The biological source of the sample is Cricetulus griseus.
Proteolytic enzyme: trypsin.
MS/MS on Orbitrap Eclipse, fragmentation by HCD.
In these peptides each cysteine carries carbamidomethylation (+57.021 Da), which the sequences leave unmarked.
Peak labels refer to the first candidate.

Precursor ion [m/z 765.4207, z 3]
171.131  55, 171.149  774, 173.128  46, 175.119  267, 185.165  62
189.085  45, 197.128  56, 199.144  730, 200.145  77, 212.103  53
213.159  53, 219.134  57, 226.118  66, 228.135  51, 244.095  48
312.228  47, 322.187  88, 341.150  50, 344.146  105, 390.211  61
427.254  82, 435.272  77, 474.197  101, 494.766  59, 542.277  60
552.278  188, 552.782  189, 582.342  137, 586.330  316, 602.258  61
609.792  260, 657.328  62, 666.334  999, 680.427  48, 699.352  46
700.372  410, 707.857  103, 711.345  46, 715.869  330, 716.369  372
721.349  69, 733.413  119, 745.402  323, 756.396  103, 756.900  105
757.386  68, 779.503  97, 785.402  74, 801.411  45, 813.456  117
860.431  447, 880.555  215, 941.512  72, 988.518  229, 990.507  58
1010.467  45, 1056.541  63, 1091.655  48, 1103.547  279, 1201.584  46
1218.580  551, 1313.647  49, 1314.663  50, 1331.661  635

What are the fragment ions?
y1 = 175.119 | y3 = 390.211 | y5 = 586.330 | b6 = 680.427 | y6 = 700.372 | y13^2 = 707.857 | b7 = 779.503 | y7 = 813.456 | b8 = 880.555 | y8 = 941.512 | y9 = 1056.541

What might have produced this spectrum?
* KPVILEVTPGGFDQINPVTNR - confident
Probable co-eluting peptide: VVLDDKDYFLFR, 2+, precursor 765.40. Ions: b2 = 199.144 | b3 = 312.228 | y2 = 322.187 | b4 = 427.254 | y3 = 435.272 | b5 = 542.277 | y4 = 582.342 | y5 = 745.402 | b7 = 785.402 | y6 = 860.431 | y7 = 988.518 | y8 = 1103.547 | y9 = 1218.580 | y10 = 1331.661